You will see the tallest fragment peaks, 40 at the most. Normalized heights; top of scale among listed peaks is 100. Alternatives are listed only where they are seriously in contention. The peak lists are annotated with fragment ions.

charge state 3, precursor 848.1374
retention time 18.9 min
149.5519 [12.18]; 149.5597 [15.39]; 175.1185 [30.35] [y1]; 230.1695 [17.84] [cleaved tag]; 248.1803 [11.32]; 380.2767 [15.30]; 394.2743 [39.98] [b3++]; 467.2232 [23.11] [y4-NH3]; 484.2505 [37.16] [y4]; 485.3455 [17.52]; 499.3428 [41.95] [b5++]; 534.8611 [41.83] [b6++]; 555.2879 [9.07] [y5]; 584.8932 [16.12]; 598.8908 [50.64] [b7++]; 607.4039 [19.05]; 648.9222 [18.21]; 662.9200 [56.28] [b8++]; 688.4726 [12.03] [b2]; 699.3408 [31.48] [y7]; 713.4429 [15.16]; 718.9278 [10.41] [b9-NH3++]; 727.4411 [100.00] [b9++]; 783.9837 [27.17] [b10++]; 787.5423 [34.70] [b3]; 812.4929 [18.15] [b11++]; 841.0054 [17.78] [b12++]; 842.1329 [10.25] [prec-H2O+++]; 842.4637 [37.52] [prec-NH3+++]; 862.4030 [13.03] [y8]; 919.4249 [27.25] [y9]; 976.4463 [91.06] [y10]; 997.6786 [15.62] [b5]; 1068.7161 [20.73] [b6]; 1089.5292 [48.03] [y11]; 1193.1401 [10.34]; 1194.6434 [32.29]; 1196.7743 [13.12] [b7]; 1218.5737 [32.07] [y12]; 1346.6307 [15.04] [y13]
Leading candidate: [+229.1629]-TK[+229.1629]VPLAQQELGGYGSAPPDR (very high)
Molecular formula: C107[13C]8H186N28[15N]2O34
Error: -2.1 ppm
Explained intensity: 83%
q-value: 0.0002
Protein: non-specific serine/threonine protein kinase (CTHT_0023350, G0S4S4)
Residues whose order the peaks leave open: T1-K2, P4-L5, G14-S15, P17-D19

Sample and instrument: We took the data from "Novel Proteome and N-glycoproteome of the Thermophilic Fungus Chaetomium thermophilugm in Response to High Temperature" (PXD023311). The sample comes from Thermochaetoides thermophila. Conditions of this sample: strain: CGMCC 3.17990; material: mycelium; medium: CCM medium; time: 3 days growth; temperature: 30, 50 and 55 °C mixed in one TMT set; fraction: 9. Peptides were generated by digestion with trypsin. Setup: Q Exactive Plus, HCD.